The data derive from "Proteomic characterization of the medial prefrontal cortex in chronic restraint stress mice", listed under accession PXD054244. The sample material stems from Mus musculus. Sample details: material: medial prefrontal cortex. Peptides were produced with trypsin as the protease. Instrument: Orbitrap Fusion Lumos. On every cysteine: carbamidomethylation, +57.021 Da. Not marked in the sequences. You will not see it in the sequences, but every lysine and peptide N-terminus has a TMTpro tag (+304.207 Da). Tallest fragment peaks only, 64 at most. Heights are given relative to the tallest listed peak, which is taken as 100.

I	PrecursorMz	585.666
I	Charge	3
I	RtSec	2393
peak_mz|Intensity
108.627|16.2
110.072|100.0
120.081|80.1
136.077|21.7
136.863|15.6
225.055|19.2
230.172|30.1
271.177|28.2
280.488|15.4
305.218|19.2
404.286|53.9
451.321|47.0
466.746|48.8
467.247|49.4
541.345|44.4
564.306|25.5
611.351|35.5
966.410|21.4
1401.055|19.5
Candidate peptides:
  VHFEDVLCK, 99%
Formula: C67[13C]14H129N15[15N]4O21S
Calculated mass: 1753.9682 Da
Intensity explained: 73%
Cleavages seen: 5 of 8
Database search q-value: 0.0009
Protein match: Protein Niban 2 (Niban2, Q8R1F1)
Residues: 285-293
Residues whose order the peaks leave open: F3-D5, V6-L7
Matched peaks: imm. H at 110.072 | imm. F at 120.081 | b2++ at 271.177 | whole tag at 305.218 | b1 at 404.286 | y1 at 451.321 | b5++ at 466.746 | b5++ iso1 at 467.247 | b2 at 541.345 | y2 at 611.351